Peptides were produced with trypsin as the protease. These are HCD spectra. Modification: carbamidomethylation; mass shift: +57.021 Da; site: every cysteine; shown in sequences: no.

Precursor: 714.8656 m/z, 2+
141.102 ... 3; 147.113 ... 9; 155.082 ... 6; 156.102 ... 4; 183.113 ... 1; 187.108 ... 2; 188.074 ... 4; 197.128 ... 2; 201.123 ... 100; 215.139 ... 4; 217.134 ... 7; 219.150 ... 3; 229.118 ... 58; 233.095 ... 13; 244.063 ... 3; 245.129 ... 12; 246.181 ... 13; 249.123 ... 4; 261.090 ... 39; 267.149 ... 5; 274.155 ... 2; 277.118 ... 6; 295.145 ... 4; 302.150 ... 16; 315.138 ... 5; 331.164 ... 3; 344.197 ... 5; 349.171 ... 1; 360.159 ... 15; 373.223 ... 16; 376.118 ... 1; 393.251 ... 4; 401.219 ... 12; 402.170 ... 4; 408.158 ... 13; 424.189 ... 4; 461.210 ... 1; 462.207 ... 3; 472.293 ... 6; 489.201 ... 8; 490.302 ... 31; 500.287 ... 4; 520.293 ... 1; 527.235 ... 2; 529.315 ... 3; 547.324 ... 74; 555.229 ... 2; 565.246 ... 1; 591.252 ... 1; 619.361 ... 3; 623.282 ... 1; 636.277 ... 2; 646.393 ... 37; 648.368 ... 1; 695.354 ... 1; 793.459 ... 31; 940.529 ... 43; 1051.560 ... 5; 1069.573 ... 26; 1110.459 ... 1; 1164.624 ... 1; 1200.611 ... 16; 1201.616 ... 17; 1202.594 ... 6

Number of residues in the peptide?
12 residues long.

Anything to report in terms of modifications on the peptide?
No, none.

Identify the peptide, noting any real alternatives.
DIMEFFVGPFVK
Chance of being right: 0.99
Runners-up: nothing close

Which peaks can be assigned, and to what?
147.113 y(1)
155.082 internal-GP
201.123 a(2)
217.134 internal-PF-CO
229.118 b(2)
233.095 internal-ME-CO
245.129 internal-PF
246.181 y(2)
249.123 internal-EF-CO
261.090 internal-ME
267.149 internal-FF-CO
277.118 internal-EF
295.145 internal-FF
302.150 internal-GPF
344.197 internal-PFV
360.159 b(3)
393.251 y(3)
401.219 internal-FVGP
408.158 internal-MEF
424.189 internal-EFF
461.210 a(4)
472.293 y(4)-H2O
489.201 b(4)
490.302 y(4)
547.324 y(5)
555.229 internal-MEFF
646.393 y(6)
793.459 y(7)
940.529 y(8)
1051.560 y(9)-H2O
1069.573 y(9)
1200.611 y(10)
1201.616 y(10) 13C

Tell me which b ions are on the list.
b2, b3 and b4.

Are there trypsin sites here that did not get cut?
It has none.